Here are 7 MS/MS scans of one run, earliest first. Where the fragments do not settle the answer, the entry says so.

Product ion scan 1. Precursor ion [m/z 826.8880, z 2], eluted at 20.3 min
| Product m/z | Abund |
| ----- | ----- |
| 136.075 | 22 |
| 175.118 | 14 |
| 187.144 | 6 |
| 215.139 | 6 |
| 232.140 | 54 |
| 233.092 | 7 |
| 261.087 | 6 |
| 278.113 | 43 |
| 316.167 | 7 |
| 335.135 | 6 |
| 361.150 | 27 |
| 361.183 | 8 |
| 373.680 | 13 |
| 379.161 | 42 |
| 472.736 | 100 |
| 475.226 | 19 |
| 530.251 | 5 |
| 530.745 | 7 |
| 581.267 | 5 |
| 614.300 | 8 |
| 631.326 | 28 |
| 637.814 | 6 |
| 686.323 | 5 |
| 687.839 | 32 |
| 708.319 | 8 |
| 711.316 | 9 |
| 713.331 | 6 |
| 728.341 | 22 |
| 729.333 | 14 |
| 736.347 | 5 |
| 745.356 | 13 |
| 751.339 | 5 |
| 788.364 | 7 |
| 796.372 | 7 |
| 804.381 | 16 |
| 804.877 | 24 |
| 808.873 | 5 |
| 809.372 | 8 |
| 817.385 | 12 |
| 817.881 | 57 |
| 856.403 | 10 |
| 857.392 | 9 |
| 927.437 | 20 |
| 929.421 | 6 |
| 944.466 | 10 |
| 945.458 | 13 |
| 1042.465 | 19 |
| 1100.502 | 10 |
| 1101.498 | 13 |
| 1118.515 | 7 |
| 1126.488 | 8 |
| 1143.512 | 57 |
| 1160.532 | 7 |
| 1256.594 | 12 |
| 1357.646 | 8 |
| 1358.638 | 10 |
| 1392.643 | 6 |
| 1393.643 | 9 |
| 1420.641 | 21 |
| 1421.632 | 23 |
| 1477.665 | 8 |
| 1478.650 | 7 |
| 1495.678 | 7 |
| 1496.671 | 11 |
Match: YNTITDAQNRNEGR with an M+1 precursor
How sure: fairly high
Modifications: none; Share of listed intensity explained: 72%
Peak annotations: y8²⁺ = 472.736 | y10-NH3 = 1143.512 | precursor-NH3²⁺ = 817.881 | y2 = 232.140 | b2 = 278.113 | b3 = 379.161 | y12²⁺ = 687.839 | y5 = 631.326 | b3-H2O = 361.150 | Y immonium = 136.075 | y6-NH3 = 728.341 | b12 = 1420.641 | y8-NH3 = 927.437 | y4 = 475.226 | y9-NH3 = 1042.465 | y1 = 175.118 | precursor-H2O²⁺ = 817.385 | y11-NH3 = 1256.594 | y8 = 944.466 | y12-NH3 13C = 1358.638 | y7-NH3 = 856.403 | a12 13C = 1393.643 | y5-NH3 = 614.300 | y12-NH3 = 1357.646 | b13 = 1477.665 | b6 = 708.319 | y3 = 361.183 | y10 = 1160.532 | int TI-CO = 187.144 | int TI = 215.139 | a12 = 1392.643 | b2-NH3 = 261.087 | y13-NH3²⁺ = 736.347 | y9²⁺ = 530.251

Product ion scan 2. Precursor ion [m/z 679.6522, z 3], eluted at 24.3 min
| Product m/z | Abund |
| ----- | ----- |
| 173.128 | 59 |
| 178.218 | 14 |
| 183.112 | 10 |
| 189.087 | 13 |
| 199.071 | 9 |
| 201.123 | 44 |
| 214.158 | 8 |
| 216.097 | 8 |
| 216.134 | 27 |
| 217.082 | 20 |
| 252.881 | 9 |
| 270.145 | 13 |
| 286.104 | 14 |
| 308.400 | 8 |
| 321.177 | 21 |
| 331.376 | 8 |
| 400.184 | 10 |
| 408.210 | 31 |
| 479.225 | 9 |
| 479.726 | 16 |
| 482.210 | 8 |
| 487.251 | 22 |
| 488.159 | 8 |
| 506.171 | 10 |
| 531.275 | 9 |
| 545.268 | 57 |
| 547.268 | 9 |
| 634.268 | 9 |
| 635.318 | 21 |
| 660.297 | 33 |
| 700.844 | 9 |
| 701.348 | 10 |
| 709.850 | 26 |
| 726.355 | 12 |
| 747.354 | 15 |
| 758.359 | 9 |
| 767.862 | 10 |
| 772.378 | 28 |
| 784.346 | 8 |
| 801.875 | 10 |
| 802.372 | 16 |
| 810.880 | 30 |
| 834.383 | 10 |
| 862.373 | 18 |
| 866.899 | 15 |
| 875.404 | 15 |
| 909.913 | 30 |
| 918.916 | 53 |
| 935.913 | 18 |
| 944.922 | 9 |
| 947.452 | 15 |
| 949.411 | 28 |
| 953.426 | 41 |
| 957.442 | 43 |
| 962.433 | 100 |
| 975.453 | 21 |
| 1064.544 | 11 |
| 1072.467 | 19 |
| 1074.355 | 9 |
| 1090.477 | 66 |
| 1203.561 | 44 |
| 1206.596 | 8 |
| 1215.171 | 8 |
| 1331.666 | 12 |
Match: ISSESDSKIDW(+15.99)LDHSSSK
How sure: medium
Peak annotations: y17²⁺ = 962.433 | y9 = 1090.477 | a2 = 173.128 | y5 = 545.268 | y16²⁺ = 918.916 | b2 = 201.123 | y10 = 1203.561 | y8-H2O = 957.442 | y17-H2O²⁺ = 953.426 | y6 = 660.297 | y4 = 408.210 | y16-H2O²⁺ = 909.913 | y14²⁺ = 810.880 | y2-H2O = 216.134 | y12²⁺ = 709.850 | y3 = 321.177 | y8 = 975.453 | int SE = 217.082 | y9-H2O = 1072.467 | y14-NH3²⁺ = 802.372 | y15²⁺ = 875.404 | b3-H2O = 270.145 | int SE-CO = 189.087 | y11 = 1331.666 | b2-H2O = 183.112 | y14-H2O²⁺ = 801.875 | b8 = 834.383 | y12-H2O²⁺ 13C = 701.348 | y12-H2O²⁺ = 700.844 | int SE-H2O = 199.071 | y13-H2O²⁺ = 758.359 | y8-H2O²⁺ = 479.225

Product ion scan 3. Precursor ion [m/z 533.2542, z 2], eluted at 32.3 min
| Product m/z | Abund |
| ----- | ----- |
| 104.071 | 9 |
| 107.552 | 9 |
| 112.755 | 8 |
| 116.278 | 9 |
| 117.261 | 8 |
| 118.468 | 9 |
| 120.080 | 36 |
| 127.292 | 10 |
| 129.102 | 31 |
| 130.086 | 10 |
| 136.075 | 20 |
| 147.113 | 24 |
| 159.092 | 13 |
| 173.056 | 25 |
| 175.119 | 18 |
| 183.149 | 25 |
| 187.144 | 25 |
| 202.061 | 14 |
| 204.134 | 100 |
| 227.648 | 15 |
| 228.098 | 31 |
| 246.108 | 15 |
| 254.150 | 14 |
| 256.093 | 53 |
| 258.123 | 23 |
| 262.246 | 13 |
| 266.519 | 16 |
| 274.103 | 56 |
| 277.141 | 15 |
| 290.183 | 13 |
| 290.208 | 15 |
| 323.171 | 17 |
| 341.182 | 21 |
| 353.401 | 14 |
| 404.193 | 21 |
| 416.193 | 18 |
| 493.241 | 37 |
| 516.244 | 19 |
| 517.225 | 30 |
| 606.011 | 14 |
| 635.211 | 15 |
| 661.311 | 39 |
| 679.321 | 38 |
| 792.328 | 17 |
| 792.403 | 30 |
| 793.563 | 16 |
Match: DGTLWAW(+31.99)GK
How sure: fairly high
Modifications: dioxidation on W7; Share of listed intensity explained: 44%
Peak annotations: y2 = 204.134 | b3 = 274.103 | b3-H2O = 256.093 | y5 = 679.321 | y4 = 493.241 | y1-H2O = 129.102 | y6 = 792.403 | b2 = 173.056 | y1 = 147.113 | y3-H2O = 404.193 | a3 = 246.108 | W immonium = 159.092 | y1-NH3 = 130.086

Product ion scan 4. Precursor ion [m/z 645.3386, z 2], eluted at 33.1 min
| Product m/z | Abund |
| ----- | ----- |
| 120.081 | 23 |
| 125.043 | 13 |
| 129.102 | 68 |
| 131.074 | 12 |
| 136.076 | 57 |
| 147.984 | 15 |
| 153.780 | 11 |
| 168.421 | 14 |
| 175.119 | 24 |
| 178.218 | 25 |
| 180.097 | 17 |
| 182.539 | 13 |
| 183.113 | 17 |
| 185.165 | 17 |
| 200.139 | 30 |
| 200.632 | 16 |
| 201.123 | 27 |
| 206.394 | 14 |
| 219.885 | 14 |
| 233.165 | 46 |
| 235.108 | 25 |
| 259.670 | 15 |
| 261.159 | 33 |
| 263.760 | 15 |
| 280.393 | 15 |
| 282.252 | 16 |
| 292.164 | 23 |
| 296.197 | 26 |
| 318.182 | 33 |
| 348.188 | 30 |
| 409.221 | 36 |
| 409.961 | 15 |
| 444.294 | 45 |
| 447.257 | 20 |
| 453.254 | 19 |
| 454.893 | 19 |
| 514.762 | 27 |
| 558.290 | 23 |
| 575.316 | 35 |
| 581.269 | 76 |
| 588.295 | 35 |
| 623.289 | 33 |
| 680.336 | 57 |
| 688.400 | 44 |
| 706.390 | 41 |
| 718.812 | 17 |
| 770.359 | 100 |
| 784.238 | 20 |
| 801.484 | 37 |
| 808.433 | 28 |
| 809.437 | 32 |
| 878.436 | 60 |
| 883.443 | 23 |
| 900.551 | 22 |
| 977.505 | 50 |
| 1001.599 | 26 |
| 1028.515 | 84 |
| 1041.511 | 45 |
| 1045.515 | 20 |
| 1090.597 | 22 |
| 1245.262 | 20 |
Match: LFGYKVGDFSR with an M+1 precursor
How sure: high
Modifications: none; Share of listed intensity explained: 32%
Peak annotations: y9 = 1028.515 | y5 = 581.269 | y6 = 680.336 | Y immonium = 136.076 | a2 = 233.165 | y3 = 409.221 | y10²⁺ = 588.295 | b3 = 318.182 | b2 = 261.159 | y7 13C = 809.437 | y7 = 808.433 | y9²⁺ = 514.762 | y1 = 175.119 | F immonium = 120.081

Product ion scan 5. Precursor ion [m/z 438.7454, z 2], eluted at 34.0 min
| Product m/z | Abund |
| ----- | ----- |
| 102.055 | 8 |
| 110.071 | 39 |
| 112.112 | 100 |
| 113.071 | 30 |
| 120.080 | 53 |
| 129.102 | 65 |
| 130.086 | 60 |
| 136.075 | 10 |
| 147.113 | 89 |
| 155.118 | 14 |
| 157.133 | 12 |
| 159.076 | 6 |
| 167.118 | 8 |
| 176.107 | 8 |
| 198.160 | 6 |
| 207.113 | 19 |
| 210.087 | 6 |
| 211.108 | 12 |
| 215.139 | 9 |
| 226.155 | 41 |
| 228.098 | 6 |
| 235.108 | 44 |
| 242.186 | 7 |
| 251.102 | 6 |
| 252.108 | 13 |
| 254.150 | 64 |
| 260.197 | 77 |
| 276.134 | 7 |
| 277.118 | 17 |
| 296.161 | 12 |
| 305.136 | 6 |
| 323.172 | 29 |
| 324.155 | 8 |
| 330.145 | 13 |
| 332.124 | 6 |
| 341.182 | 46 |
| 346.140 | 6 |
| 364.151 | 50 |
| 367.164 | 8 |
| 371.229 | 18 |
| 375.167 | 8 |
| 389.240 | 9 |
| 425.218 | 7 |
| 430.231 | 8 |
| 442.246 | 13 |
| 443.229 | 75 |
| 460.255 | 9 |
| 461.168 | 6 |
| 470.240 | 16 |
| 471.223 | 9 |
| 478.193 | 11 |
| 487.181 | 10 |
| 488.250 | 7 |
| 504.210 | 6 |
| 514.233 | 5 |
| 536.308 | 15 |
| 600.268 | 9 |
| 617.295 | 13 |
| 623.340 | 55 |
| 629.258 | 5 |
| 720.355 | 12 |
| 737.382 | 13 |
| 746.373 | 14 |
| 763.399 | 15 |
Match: (+26.02)-INSFEIK
How sure: fairly high
Modifications: an acetaldehyde adduct on the N-terminus; Share of listed intensity explained: 71%
Peak annotations: a1 = 112.112 | y1 = 147.113 | y2 = 260.197 | y1-H2O = 129.102 | b2 = 254.150 | y1-NH3 = 130.086 | y5 = 623.340 | F immonium = 120.080 | int SFE = 364.151 | b3 = 341.182 | int SF = 235.108 | a2 = 226.155 | b3-H2O = 323.172 | int SF-CO = 207.113 | y3-H2O = 371.229 | int FE = 277.118 | b4-H2O = 470.240 | y4 = 536.308 | y6 = 737.382 | b5 = 617.295 | y6-NH3 = 720.355 | int NSFE = 478.193 | a4 = 460.255 | y3 = 389.240 | b4-NH3 = 471.223 | b5-NH3 = 600.268 | E immonium = 102.055 | precursor-NH3²⁺ = 430.231 | b3-NH3 = 324.155 | y2-H2O = 242.186 | b4 = 488.250 | int SFE-H2O = 346.140

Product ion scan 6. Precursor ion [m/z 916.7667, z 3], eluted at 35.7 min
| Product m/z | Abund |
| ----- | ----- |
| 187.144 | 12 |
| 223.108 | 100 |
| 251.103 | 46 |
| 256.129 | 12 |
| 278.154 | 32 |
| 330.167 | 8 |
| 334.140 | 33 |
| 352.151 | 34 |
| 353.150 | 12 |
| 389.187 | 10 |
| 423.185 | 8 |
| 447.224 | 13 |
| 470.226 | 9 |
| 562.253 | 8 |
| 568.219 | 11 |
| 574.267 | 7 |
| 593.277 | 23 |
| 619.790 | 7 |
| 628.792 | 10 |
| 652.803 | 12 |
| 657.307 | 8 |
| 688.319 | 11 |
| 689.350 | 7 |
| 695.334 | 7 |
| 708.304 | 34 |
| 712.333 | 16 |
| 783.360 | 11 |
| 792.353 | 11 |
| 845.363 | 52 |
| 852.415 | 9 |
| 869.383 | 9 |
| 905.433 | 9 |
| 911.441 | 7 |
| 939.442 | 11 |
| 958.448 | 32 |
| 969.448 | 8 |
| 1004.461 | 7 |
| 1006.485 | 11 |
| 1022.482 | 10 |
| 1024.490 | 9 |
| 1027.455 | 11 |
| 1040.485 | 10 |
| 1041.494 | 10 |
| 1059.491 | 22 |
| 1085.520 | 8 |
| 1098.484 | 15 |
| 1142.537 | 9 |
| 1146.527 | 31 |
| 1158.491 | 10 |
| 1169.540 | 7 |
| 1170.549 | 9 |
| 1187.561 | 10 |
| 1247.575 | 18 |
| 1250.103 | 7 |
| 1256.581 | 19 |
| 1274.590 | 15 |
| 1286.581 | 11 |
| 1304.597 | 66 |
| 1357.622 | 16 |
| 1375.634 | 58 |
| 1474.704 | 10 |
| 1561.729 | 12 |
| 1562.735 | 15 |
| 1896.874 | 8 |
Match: SYTLDSK(+57.02)STFSVAGTSTLHDWEMK
How sure: medium
Peak annotations: a2 = 223.108 | y11 = 1304.597 | y12 = 1375.634 | y6 = 845.363 | b2 = 251.103 | b3 = 352.151 | y5 = 708.304 | b3-H2O = 334.140 | y2 = 278.154 | y7 = 958.448 | y9 = 1146.527 | y4 = 593.277 | y8 = 1059.491 | b11-H2O = 1256.581 | y10 = 1247.575 | y12-H2O = 1357.622 | y14 13C = 1562.735 | b11 = 1274.590 | b4-H2O = 447.224 | y14 = 1561.729 | y11²⁺ = 652.803 | int HDWE = 568.219 | y12²⁺ = 688.319 | y11-H2O = 1286.581 | b8 = 939.442 | b9-H2O = 1022.482 | b11-H2O²⁺ = 628.792 | y18²⁺ = 1041.494 | y3-H2O = 389.187 | b9 = 1040.485 | b10 = 1187.561 | y13 = 1474.704 | y16²⁺ = 905.433 | b8²⁺ = 470.226 | b7 = 852.415 | b10-H2O 13C = 1170.549 | y20²⁺ = 1142.537 | b5-H2O = 562.253 | y6²⁺ = 423.185 | int TLD = 330.167 | y17 = 1896.874 | b10-H2O = 1169.540

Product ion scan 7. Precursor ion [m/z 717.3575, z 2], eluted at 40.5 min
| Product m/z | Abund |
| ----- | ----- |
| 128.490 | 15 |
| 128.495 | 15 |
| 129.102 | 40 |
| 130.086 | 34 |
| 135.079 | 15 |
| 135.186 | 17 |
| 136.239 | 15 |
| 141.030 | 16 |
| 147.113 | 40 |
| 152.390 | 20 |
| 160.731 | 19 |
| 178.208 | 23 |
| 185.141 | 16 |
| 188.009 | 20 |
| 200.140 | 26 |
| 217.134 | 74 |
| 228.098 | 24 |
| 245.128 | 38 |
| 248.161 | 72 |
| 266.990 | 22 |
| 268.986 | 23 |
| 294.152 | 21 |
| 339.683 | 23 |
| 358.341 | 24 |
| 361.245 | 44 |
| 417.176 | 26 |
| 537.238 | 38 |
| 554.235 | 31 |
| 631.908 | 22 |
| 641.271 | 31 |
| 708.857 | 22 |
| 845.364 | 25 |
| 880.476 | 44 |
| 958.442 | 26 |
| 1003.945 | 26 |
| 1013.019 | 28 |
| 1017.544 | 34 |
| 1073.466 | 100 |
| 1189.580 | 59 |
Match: (+26.02)-FAGDHSFGIDLTK
How sure: fairly high
Modifications: an acetaldehyde adduct on the N-terminus; Share of listed intensity explained: 63%
Peak annotations: b10 = 1073.466 | a2 = 217.134 | y2 = 248.161 | y11 = 1189.580 | y8 = 880.476 | y3 = 361.245 | y1 = 147.113 | y1-H2O = 129.102 | b2 = 245.128 | b10²⁺ = 537.238 | y9 = 1017.544 | y1-NH3 = 130.086 | b5 = 554.235 | b6 = 641.271 | b9 = 958.442 | b4 = 417.176 | b8 = 845.364

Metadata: organism=Flavobacterium johnsoniae UW101. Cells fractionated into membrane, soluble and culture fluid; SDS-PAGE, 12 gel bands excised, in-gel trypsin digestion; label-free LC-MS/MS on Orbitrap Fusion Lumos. Experimental condition: strain: UW101; extract: SDS-PAGE gel bands, trypsin digest. The digestion used trypsin. Mass spectrometer used: Orbitrap Fusion Lumos.